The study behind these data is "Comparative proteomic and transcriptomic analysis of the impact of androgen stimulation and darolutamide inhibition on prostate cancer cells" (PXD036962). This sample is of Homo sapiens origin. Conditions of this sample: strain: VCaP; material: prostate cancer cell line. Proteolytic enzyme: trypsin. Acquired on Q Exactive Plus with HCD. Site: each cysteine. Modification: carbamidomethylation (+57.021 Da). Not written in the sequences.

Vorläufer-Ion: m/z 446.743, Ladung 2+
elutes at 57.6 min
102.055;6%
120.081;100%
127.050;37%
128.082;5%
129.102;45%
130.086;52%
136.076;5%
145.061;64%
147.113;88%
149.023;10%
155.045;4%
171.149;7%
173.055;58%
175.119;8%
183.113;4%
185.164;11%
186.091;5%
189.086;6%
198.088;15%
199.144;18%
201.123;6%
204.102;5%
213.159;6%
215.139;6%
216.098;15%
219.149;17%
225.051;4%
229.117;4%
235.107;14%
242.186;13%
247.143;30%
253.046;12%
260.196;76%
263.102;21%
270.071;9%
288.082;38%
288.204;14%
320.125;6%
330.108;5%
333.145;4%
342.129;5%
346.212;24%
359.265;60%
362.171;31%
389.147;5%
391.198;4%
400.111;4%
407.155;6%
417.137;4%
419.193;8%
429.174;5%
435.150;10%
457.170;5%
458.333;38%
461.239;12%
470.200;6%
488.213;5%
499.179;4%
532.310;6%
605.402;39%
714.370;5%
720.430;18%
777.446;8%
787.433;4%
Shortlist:
- DGDFVVLK: 99%
Modified residues: none
Elemental formula: C41H65N9O13
Calculated monoisotopic mass: 891.4702 Da
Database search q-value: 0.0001
Annotated peaks:
120.081 → immonium F
129.102 → y1-H2O
130.086 → y1-NH3
145.061 → a2
147.113 → y1
155.045 → b2-H2O
171.149 → int. VV-CO
173.055 → b2
185.164 → int. VL-CO
199.144 → int. VV
213.159 → int. VL
219.149 → int. FV-CO
235.107 → int. DF-CO
242.186 → y2-H2O
247.143 → int. FV
260.196 → y2
263.102 → int. DF
270.071 → b3-H2O
288.082 → b3
320.125 → int. GDF
346.212 → int. FVV
359.265 → y3
362.171 → int. DFV
407.155 → a4
417.137 → b4-H2O
419.193 → int. GDFV
435.150 → b4
458.333 → y4
461.239 → int. DFVV
605.402 → y5
720.430 → y6
777.446 → y7